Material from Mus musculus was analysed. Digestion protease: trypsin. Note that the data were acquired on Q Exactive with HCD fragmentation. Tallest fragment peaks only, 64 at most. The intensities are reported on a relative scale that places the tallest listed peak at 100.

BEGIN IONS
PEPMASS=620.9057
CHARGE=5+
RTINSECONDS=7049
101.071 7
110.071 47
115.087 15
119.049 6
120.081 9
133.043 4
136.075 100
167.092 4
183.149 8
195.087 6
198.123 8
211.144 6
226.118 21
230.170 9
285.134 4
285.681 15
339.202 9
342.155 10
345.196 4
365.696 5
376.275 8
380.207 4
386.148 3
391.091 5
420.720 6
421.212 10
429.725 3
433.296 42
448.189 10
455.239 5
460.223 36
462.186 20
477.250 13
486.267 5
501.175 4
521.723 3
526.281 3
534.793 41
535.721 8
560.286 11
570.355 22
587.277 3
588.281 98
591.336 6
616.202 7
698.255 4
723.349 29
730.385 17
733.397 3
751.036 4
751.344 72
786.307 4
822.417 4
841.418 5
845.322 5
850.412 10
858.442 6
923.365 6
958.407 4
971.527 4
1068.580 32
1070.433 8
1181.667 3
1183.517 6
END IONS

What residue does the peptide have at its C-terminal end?
Lysine, written K.

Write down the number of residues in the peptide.
Length: 22 residues.

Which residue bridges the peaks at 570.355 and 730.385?
The residue mass of cysteine (C) with carbamidomethylation is 160.031, which matches the gap of 160.030.

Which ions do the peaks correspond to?
376.28,y1 +K(tmt)
433.30,y2 +G
570.36,y3 +H
285.68,y3²⁺
730.39,y4 +C(cam)
365.70,y4²⁺
858.44,y5 +Q
429.73,y5²⁺
971.53,y6 +L
486.27,y6²⁺
1068.58,y7 +P
534.79,y7²⁺
1181.67,y8 +I
591.34,y8²⁺
733.40,y10²⁺ +HF
751.04,y17³⁺
345.20,b1 +(tmt)-D
460.22,b2 +D
588.28,b3 +Q
751.34,b4 +Y
850.41,b5 +V
841.42,y5-NH3
421.21,y5-NH3²⁺
526.28,y7-NH3²⁺
560.29,a3
723.35,a4
822.42,a5
167.09,int. GH-CO
183.15,int. IP-CO
195.09,int. GH
198.12,int. PQ-CO
211.14,int. IP
226.12,int. PQ
285.13,int. HF
339.20,int. PLQ
342.16,int. GHF
386.15,int. PQC(cam)
391.09,int. C(cam)DD
455.24,int. LGHF
501.18,int. PQC(cam)D
616.20,int. PQC(cam)DD
101.07,Imm-Q
110.07,Imm-H
120.08,Imm-F
133.04,Imm-C(cam)
136.08,Imm-Y
230.17,tag ion

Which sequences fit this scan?
(tmt)-DDQYVPQC(cam)DDLGHFIPLQC(cam)HGK(tmt)
Reliability: 99%
Competing matches: n/a

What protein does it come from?
Nidogen-2 (Nid2, O88322), residues 1064 to 1085; number of other genes with the same peptide: 1.

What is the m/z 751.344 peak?
The signal at m/z 751.344 corresponds to b4, namely the first 4 residues (DDQY), charge 1+.